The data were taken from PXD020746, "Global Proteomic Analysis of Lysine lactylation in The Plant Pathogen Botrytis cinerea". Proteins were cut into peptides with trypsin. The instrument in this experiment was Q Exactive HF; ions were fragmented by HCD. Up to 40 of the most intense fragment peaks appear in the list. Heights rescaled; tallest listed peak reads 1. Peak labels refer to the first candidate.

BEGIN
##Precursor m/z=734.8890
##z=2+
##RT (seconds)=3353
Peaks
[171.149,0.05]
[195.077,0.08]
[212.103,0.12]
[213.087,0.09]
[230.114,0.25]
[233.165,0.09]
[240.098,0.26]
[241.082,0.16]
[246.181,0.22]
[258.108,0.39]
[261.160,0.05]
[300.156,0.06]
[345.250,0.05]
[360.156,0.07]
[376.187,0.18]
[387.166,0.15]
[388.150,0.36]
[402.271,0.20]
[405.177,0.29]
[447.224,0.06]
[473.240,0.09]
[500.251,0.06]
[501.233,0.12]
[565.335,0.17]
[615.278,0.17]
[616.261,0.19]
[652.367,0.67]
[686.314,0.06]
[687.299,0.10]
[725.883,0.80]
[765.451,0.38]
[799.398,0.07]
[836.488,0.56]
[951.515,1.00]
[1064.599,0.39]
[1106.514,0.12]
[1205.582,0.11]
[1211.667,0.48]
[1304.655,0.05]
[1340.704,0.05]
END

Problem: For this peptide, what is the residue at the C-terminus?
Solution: Lysine, written K.

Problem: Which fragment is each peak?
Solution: a2 (230.11); internal-FL-CO (233.17); b2-H2O (240.10); b2-NH3 (241.08); y2 (246.18); b2 (258.11); internal-FL (261.16); internal-LDA (300.16); y3 (345.25); internal-FLD (376.19); b3-H2O (387.17); b3-NH3 (388.15); y4 (402.27); b3 (405.18); internal-FLDA (447.22); b4-H2O (500.25); b4-NH3 (501.23); y5 (565.34); b5-H2O (615.28); b5-NH3 (616.26); y6 (652.37); b6-H2O (686.31); b6-NH3 (687.30); parent-H2O 2+ (725.88); y7 (765.45); b7-H2O (799.40); y8 (836.49); y9 (951.52); y10 (1064.60); b10-H2O (1106.51); b11-H2O (1205.58); y11 (1211.67); b12-H2O (1304.66); y12 (1340.70)

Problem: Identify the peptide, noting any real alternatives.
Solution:
* QEFLDAISYGVVK (99%)

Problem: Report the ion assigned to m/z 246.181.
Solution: That's y2 at m/z 246.181, in other words the last 2 residues (VK), charge 1+.

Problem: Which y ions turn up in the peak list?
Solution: y2, y3, y4, y5, y6, y7, y8, y9, y10, y11 and y12.

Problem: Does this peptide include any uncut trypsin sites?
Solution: No missed cleavages.